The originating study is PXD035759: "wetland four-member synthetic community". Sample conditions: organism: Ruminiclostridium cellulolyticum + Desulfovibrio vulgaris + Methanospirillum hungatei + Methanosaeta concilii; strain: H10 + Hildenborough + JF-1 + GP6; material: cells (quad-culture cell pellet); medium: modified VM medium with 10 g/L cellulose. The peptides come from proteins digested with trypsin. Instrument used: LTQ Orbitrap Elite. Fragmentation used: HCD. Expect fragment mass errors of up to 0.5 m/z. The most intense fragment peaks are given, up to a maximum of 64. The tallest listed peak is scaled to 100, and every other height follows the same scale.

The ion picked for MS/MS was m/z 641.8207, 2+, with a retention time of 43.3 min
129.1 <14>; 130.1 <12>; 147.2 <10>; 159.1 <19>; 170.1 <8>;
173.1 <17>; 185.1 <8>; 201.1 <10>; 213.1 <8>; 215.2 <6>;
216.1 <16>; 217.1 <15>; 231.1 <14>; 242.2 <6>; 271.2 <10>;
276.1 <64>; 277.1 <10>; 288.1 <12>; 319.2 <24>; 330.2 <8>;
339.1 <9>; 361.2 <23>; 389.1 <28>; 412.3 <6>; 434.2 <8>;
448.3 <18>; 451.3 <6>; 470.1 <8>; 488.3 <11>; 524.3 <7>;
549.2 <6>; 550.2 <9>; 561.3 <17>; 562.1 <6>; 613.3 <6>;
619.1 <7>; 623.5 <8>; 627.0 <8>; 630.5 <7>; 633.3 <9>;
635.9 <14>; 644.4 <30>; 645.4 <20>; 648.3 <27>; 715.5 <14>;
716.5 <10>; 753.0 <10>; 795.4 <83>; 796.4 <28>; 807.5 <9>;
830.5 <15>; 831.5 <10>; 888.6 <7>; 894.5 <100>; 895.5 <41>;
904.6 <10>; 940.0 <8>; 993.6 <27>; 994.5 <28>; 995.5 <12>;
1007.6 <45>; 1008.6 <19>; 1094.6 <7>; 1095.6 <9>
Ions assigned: y1 (147.2); y3 (319.2); y4 (448.3); y5 (561.3); y6 (648.3); y7 (795.4); y8 (894.5); y9 (1007.6); b3 (276.1); b4 (389.1); b5 (488.3); y1-H2O (129.1); y6-H2O (630.5); a4 (361.2); a8 (807.5); a10 (993.6); y7 isotope (796.4); y8 isotope (895.5); y9 isotope (1008.6)
Match: SGMIVFSLEGDK
Match probability: 99%
Modifications: none
Chemical formula: C56H91N13O19S
Error: -0.5 ppm
Bonds covered: 8 of 11
Observed mass: 1281.627 Da